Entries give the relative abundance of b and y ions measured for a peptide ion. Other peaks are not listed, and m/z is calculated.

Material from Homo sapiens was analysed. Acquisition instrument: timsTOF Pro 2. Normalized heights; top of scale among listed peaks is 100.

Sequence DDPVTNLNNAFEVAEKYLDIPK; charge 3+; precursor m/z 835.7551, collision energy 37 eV
244.166, 63 = y2+; 328.114, 100 = b3+; 357.250, 16 = y3+; 427.182, 35 = b4+; 438.763, 45 = y7++; 472.277, 31 = y4+; 528.230, 57 = b5+; 538.803, 27 = y9++;
585.361, 35 = y5+; 588.337, 16 = y10++; 642.273, 42 = b6+; 652.858, 29 = y11++; 726.393, 29 = y12++; 748.424, 14 = y6+; 755.357, 36 = b7+; 761.911, 39 = y13++;
818.933, 16 = y14++; 875.954, 67 = y15++; 876.519, 8 = y7+; 932.496, 81 = y16++; 983.443, 16 = b9+; 989.518, 57 = y17++; 1005.562, 25 = y8+; 1040.042, 16 = y18++;
1054.480, 22 = b10+; 1075.008, 15 = b19++; 1076.599, 15 = y9+; 1089.576, 22 = y19++; 1131.550, 26 = b20++; 1138.102, 10 = y20++; 1175.667, 17 = y10+; 1451.778, 14 = y12+

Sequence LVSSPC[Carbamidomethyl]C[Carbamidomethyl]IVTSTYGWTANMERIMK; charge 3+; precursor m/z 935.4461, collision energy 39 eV
213.160, 79 = b2+; 300.192, 69 = b3+; 387.224, 69 = b4+; 547.278, 64 = y9++; 676.381, 15 = y5+; 807.422, 47 = y6+; 844.400, 25 = y14++; 894.924, 60 = y15++;
917.422, 36 = b8+; 921.464, 31 = y7+; 944.458, 63 = y16++; 1016.490, 29 = b9+; 1081.016, 46 = y18++; 1093.549, 5 = y9+; 1161.031, 57 = y19++; 1209.557, 20 = y20++;
1253.073, 71 = y21++; 1296.589, 100 = y22++; 1336.650, 16 = y11+

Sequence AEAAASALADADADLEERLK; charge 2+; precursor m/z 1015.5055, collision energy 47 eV
272.124, 52 = b3+; 343.161, 34 = b4+; 545.341, 47 = y4+; 572.267, 13 = b7+; 685.352, 61 = b8+; 756.389, 100 = b9+; 787.467, 48 = y6+; 871.416, 59 = b10+;
902.494, 44 = y7+; 942.453, 52 = b11+; 973.531, 31 = y8+; 1057.480, 65 = b12+; 1088.558, 26 = y9+; 1159.595, 31 = y10+; 1274.622, 36 = y11+; 1345.659, 62 = y12+;
1356.628, 6 = b15+; 1458.743, 31 = y13+; 1529.781, 20 = y14+; 1687.850, 36 = y16+

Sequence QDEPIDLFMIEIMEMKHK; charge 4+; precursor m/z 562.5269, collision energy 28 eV
284.172, 45 = y2+; 373.135, 55 = b3+; 412.267, 42 = y3+; 458.741, 49 = y7++; 470.188, 100 = b4+; 523.262, 70 = y8++; 543.307, 29 = y4+; 579.804, 44 = y9++;
583.272, 35 = b5+; 645.324, 68 = y10++; 672.350, 54 = y5+; 698.299, 35 = b6+; 718.859, 93 = y11++; 775.401, 37 = y12++; 803.390, 33 = y6+; 811.383, 62 = b7+;
832.914, 35 = y13++; 916.474, 60 = y7+; 937.982, 48 = y15++; 958.452, 42 = b8+; 1045.517, 48 = y8+; 1089.492, 28 = b9+; 1158.601, 19 = y9+